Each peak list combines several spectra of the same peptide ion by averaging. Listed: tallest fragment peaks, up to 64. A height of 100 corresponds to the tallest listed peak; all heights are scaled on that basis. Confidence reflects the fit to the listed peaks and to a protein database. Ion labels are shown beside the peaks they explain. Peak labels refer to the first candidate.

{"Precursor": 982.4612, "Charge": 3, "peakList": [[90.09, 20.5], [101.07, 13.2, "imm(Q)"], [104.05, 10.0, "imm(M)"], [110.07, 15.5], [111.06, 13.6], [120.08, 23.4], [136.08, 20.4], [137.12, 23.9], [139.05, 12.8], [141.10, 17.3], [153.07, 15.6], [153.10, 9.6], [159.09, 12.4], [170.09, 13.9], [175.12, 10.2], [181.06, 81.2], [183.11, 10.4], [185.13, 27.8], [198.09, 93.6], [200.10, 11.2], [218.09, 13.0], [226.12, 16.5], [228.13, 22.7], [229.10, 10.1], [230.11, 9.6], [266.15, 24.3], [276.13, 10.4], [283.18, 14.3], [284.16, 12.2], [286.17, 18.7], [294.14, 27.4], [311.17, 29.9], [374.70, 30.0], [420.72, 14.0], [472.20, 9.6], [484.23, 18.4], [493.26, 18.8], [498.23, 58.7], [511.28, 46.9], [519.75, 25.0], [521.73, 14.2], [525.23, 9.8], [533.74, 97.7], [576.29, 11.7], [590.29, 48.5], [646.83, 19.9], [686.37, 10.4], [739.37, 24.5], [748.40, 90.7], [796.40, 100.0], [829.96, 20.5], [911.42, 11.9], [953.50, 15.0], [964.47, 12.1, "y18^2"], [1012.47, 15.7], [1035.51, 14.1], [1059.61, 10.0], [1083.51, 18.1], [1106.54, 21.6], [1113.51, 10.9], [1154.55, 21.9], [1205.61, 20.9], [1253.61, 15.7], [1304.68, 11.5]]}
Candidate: [+100.0160]-NMITGAAQMDGAILVVAATDGPM[+15.9949]PQTR[+100.0160] (very low); alternatively [+100.0160]-NM[+15.9949]ITGAAQMDGAILVVAATDGPMPQTR[+100.0160] (very low); alternatively [+100.0160]-NMITGAAQM[+15.9949]DGAILVVAATDGPMPQTR[+100.0160] (very low); alternatively IANAGIRSVM[+15.9949]TFGISHHTDETGSDAWR (very low)

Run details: Species: Escherichia coli. These are HCD spectra.